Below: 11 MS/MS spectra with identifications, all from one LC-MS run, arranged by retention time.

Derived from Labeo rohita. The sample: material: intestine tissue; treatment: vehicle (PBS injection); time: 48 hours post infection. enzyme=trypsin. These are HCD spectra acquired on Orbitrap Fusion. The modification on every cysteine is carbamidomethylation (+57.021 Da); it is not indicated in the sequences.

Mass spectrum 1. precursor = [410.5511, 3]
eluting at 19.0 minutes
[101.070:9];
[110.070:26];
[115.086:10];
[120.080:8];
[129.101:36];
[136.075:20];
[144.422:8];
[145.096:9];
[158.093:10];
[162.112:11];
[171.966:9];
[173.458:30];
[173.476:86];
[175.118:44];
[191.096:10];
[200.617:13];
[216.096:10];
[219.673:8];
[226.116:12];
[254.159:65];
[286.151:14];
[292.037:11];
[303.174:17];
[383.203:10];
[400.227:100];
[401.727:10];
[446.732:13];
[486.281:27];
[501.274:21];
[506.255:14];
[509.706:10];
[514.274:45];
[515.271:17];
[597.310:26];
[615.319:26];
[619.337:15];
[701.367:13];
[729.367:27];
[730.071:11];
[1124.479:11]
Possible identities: {"RPPYTNTPQR": 0.99}
Modifications: none
Molecular formula: C53H84N18O16
Share of listed intensity explained: 58%
Protein: Nuclease-sensitive element-binding 1-like isoform X1 (ROHU_037250, A0A498LW12)
Observed mass: 1228.631 Da
Fragment annotation: 175.118 is y1, 303.174 is y2, 400.227 is y3, 200.617 is y3²⁺, 501.274 is y4, 254.159 is b2, 514.274 is b4, 615.319 is b5, 729.367 is b6, 158.093 is y1-NH3, 286.151 is y2-NH3, 383.203 is y3-NH3, 597.310 is b5-H2O, 486.281 is a4, 701.367 is a6, 216.096 is TN internal, 226.116 is PQ internal, 101.070 is immonium Q, 136.075 is immonium Y

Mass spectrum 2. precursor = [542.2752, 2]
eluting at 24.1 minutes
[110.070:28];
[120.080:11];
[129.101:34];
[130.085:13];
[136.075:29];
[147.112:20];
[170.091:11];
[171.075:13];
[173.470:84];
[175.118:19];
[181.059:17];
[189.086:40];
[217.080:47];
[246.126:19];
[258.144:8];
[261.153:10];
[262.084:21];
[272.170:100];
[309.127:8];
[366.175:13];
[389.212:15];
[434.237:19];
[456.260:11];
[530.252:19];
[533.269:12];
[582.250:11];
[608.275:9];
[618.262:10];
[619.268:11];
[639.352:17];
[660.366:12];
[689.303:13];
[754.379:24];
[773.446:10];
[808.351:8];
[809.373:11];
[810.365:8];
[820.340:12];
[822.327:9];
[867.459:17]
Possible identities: {"SELDHINQK": 0.99}
Modifications: none
Molecular formula: C45H74N14O17
Share of listed intensity explained: 41%
Protein: Desmoplakin-like protein (ROHU_028774, A0A498M4C7)
Observed mass: 1082.536 Da
Fragment annotation: 147.112 is y1, 389.212 is y3, 639.352 is y5, 754.379 is y6, 867.459 is y7, 434.237 is y7²⁺, 217.080 is b2, 582.250 is b5, 809.373 is b7, 129.101 is y1-H2O, 130.085 is y1-NH3, 258.144 is y2-NH3, 189.086 is a2, 533.269 is p-H2O²⁺, 366.175 is LDH internal, 110.070 is immonium H

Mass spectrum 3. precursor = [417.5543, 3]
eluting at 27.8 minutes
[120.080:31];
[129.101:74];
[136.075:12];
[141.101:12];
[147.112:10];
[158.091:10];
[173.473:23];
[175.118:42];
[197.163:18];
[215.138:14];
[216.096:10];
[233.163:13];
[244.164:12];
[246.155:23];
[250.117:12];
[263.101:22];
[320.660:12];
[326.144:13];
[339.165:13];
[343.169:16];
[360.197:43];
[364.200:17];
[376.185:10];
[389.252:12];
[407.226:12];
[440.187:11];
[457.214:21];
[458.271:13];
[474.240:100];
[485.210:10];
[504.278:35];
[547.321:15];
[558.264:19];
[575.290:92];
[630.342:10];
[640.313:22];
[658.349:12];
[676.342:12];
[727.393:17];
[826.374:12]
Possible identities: {"KIFDATTNNAR": 0.99}
Modifications: none
Molecular formula: C53H87N17O18
Share of listed intensity explained: 56%
Protein: Type I cytoskeletal 18 (ROHU_030168, A0A498L7I0)
Observed mass: 1249.641 Da
Fragment annotation: 175.118 is y1, 246.155 is y2, 360.197 is y3, 474.240 is y4, 575.290 is y5, 389.252 is b3, 504.278 is b4, 158.091 is y1-NH3, 343.169 is y3-NH3, 457.214 is y4-NH3, 558.264 is y5-NH3, 658.349 is b6-H2O, 216.096 is TN internal, 263.101 is FD internal, 376.185 is IFD internal, 120.080 is immonium F

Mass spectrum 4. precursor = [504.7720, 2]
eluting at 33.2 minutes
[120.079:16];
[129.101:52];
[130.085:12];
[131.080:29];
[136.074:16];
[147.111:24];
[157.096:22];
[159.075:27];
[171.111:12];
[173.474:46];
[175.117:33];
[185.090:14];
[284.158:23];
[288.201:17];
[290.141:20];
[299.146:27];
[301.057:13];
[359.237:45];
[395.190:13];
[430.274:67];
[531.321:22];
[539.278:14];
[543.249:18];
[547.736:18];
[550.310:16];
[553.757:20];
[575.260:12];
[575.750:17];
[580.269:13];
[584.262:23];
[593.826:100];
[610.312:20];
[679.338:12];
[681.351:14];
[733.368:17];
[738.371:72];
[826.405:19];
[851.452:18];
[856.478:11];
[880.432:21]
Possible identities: {"KFSVDDAVK": 0.90}
Modifications: none
Molecular formula: C45H73N11O15
Share of listed intensity explained: 14%
Observed mass: 1007.529 Da
Fragment annotation: 147.111 is y1, 733.368 is y7, 880.432 is y8, 129.101 is y1-H2O, 130.085 is y1-NH3, 120.079 is immonium F

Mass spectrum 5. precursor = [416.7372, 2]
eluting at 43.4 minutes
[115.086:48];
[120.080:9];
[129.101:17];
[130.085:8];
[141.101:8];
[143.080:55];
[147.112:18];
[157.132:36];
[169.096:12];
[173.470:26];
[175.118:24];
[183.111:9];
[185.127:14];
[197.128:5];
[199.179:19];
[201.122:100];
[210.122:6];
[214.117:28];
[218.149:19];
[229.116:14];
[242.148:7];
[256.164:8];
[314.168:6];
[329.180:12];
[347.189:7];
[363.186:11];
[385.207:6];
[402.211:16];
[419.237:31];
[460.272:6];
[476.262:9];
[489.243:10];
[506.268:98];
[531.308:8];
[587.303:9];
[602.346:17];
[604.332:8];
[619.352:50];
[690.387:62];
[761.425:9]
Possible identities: {"AAAISPFR": 0.99}
Modifications: none
Molecular formula: C38H61N11O10
Share of listed intensity explained: 70%
Observed mass: 831.460 Da
Fragment annotation: 175.118 is y1, 419.237 is y3, 506.268 is y4, 619.352 is y5, 690.387 is y6, 761.425 is y7, 143.080 is b2, 214.117 is b3, 402.211 is y3-NH3, 489.243 is y4-NH3, 115.086 is a2, 157.132 is AI-CO internal, 183.111 is IS-H2O internal, 185.127 is AI internal, 201.122 is IS internal, 256.164 is AAI internal, 120.080 is immonium F

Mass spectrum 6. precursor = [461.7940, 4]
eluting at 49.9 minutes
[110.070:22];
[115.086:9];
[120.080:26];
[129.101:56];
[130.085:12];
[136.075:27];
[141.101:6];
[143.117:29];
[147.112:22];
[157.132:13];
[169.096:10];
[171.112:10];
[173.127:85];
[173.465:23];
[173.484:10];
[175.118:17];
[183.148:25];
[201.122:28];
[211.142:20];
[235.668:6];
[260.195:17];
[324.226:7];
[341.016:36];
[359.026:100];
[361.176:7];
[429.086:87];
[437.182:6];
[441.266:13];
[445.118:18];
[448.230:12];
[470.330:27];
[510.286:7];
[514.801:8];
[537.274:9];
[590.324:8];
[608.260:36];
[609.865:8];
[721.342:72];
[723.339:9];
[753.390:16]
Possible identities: {"KPAILNHYVKPIPLIK": 0.90}
Modifications: none
Molecular formula: C90H150N22O19
Share of listed intensity explained: 22%
Protein: trypsin (ROHU_021652, A0A498N0A5)
Observed mass: 1843.147 Da
Fragment annotation: 147.112 is y1, 260.195 is y2, 470.330 is y4, 235.668 is y4²⁺, 441.266 is y11³⁺, 129.101 is y1-H2O, 130.085 is y1-NH3, 510.286 is b9-NH3²⁺, 110.070 is immonium H, 136.075 is immonium Y

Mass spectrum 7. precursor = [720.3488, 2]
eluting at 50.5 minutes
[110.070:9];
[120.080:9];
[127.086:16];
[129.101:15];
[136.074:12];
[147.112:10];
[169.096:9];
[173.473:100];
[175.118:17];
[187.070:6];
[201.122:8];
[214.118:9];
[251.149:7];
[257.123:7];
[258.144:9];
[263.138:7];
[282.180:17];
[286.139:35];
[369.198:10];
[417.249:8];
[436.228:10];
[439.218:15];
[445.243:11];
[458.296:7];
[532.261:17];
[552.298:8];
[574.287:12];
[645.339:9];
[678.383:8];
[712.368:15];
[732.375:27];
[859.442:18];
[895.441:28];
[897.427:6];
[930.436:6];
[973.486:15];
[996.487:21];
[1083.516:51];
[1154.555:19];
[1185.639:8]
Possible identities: {"GDLASTYSLYGHR": 0.99}
Modifications: none
Molecular formula: C63H94N18O21
Share of listed intensity explained: 45%
Observed mass: 1438.683 Da
Fragment annotation: 175.118 is y1, 369.198 is y3, 532.261 is y4, 645.339 is y5, 732.375 is y6, 895.441 is y7, 996.487 is y8, 1083.516 is y9, 1154.555 is y10, 286.139 is b3, 439.218 is y7-H2O²⁺, 258.144 is a3, 201.122 is SL internal, 110.070 is immonium H, 136.074 is immonium Y

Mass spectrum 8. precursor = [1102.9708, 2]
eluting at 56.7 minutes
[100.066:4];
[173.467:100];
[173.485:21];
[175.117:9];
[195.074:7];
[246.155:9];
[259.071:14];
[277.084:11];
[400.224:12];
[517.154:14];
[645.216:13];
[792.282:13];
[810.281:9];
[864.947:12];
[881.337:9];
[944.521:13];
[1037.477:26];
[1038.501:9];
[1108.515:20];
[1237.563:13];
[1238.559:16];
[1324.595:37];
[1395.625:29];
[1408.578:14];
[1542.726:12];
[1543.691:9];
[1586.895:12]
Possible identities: {"EM[+15.9949]EEQFASEAGNYQETVAR": 0.90}
Modifications: oxidation on M2
Molecular formula: C91H137N25O37S
Share of listed intensity explained: 54%
Protein: Peripherin (ROHU_029982, A0A498M1K6)
Observed mass: 2203.927 Da
Fragment annotation: 175.117 is y1, 246.155 is y2, 1037.477 is y9, 1108.515 is y10, 1237.563 is y11, 1324.595 is y12, 1395.625 is y13, 1542.726 is y14, 277.084 is b2, 810.281 is b6, 881.337 is b7, 259.071 is b2-H2O, 517.154 is b4-H2O, 645.216 is b5-H2O, 792.282 is b6-H2O, 1238.559 is y11 isotope

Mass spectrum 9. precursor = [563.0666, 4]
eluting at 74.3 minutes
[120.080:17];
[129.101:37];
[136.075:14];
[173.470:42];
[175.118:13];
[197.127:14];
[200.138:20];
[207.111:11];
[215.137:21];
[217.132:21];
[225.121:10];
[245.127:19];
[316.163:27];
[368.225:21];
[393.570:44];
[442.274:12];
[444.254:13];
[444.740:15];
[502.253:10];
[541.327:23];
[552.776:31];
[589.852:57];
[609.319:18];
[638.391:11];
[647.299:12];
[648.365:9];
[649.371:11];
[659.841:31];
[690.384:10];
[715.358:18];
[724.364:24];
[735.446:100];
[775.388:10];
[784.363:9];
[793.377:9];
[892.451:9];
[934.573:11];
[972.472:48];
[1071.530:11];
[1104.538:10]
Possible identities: {"DTVVHSYLGVPFAKPPVGPLR": 0.90}
Modifications: none
Molecular formula: C106H165N27O27
Share of listed intensity explained: 59%
Protein: Fatty acyl-hydrolase medium chain-like isoform X4 (ROHU_025185, A0A498MTB8)
Observed mass: 2248.237 Da
Fragment annotation: 175.118 is y1, 442.274 is y4, 638.391 is y6, 735.446 is y7, 368.225 is y7²⁺, 934.573 is y9, 541.327 is y10²⁺, 589.852 is y11²⁺, 393.570 is y11³⁺, 972.472 is b9, 1071.530 is b10, 784.363 is b7-H2O, 197.127 is VP internal, 200.138 is AK internal, 217.132 is PF-CO internal, 245.127 is PF internal, 316.163 is PFA internal, 444.254 is PFAK internal, 120.080 is immonium F, 136.075 is immonium Y

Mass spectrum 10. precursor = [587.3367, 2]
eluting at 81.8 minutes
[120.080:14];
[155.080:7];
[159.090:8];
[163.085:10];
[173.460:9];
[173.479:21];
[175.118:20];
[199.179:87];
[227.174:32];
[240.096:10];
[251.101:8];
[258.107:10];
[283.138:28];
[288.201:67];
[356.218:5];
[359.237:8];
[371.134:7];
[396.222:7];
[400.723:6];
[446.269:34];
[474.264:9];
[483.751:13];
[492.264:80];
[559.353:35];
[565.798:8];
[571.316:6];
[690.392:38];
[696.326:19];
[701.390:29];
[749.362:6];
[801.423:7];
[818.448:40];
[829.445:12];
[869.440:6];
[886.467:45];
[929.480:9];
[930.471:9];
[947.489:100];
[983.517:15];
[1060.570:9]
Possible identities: {"LIEQMLSALR": 0.99}
Modifications: none
Molecular formula: C51H92N14O15S
Share of listed intensity explained: 64%
Observed mass: 1172.659 Da
Fragment annotation: 175.118 is y1, 288.201 is y2, 359.237 is y3, 446.269 is y4, 559.353 is y5, 690.392 is y6, 818.448 is y7, 947.489 is y8, 1060.570 is y9, 227.174 is b2, 356.218 is b3, 886.467 is b8, 801.423 is y7-NH3, 400.723 is y7-H2O²⁺, 929.480 is y8-H2O, 930.471 is y8-NH3, 869.440 is b8-NH3, 199.179 is a2, 240.096 is EQ-H2O internal, 258.107 is EQ internal

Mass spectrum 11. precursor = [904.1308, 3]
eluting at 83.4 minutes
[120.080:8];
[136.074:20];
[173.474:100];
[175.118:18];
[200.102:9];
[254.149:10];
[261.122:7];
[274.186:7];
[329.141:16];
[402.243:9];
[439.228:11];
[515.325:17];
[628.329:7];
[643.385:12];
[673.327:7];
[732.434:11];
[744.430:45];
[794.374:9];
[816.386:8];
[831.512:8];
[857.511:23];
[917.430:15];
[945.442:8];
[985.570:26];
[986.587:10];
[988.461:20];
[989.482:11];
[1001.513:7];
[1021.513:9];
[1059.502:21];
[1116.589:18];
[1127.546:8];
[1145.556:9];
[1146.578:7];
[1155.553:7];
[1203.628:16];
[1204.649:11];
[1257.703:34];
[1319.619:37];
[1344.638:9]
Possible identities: {"ASLEGTLKDTEAQYSMQLTQLQVR": 0.90}
Modifications: none
Molecular formula: C115H192N32O41S
Share of listed intensity explained: 39%
Observed mass: 2709.371 Da
Fragment annotation: 175.118 is y1, 274.186 is y2, 402.243 is y3, 515.325 is y4, 643.385 is y5, 744.430 is y6, 857.511 is y7, 985.570 is y8, 1203.628 is y10, 1145.556 is b11, 1344.638 is b13, 1146.578 is y20-H2O²⁺, 254.149 is b3-H2O, 1127.546 is b11-H2O, 329.141 is EAQ internal, 136.074 is immonium Y